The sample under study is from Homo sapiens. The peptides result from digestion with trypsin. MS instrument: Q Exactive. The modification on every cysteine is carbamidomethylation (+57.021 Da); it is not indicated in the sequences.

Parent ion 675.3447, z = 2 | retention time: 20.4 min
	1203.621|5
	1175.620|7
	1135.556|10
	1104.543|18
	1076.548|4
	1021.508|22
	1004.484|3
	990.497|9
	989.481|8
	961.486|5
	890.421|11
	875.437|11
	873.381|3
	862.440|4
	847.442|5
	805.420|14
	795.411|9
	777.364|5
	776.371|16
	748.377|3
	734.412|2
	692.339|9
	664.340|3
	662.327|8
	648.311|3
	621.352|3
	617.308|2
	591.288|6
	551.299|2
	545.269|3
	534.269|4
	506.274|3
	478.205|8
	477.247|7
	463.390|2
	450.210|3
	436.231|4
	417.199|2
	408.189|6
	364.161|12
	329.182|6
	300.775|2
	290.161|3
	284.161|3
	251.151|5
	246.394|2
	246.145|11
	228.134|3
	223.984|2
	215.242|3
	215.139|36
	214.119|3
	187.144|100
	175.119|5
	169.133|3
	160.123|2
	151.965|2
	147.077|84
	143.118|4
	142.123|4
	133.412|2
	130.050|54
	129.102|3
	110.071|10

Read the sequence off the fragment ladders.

With m/z 675.3447 and charge 2+, the precursor has a neutral mass of 1348.675 Da.

y series, read from the C-terminus, beginning at water plus a proton (19.018):
y1 147.077: +128.059 = Q
y2 246.145: +99.068 = V
y? 545.269: +299.124 = an open gap
y? 795.411: +250.142 = possibly H + L/I
y? 1021.508: +226.097 = possibly E + P
y? 1135.556: +114.048 = N
Final y -> MH+: 214.13 = possibly L/I + T

The b series is read from the N-terminus and starts from a proton (1.007):
b2 215.139: +214.132 = possibly L/I + T
b3 329.182: +114.043 = N
b? 692.339: +363.157 = an open gap
b? 805.420: +113.081 = L/I
b? 862.440: +57.020 = G
b? 990.497: +128.057 = Q
b? 1104.543: +114.046 = a mass that would fit N, or G + G
b? 1203.621: +99.078 = V
Delta (MH+ - H2O - last b): 128.05 = Q

From b 692.339, y 795.411 and the neutral mass: 137.06 = H

Partial sequence: <gap 214.132>N<gap 226.097>HLGQ<gap 114.046>VQ. L stands for leucine or isoleucine, which have the same mass.

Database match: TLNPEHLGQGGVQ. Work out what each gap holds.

214.132: TL, 214.132 by calculation
226.097: PE, 226.095 by calculation
114.046: GG, 114.043 by calculation
The peptide's calculated mass is 1348.674 Da.

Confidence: very high, 99%
Peak assignments: y1 at 147.077; y2 at 246.145; y6 at 545.269; y8 at 795.411; y10 at 1021.508; y11 at 1135.556; b2 at 215.139; b3 at 329.182; b6 at 692.339; b7 at 805.420; b8 at 862.440; b9 at 990.497; b11 at 1104.543; b12 at 1203.621; y1-NH3 at 130.050; y2-H2O at 228.134; y10-NH3 at 1004.484; a2 at 187.144; a6 at 664.340; a11 at 1076.548; a12 at 1175.620; GGV internal at 214.119; HL internal at 251.151; PEH internal at 364.161; HLGQ internal at 436.231; PEHL internal at 477.247; NPEH internal at 478.205; PEHLG internal at 534.269; PEHLGQ internal at 662.327; immonium H at 110.071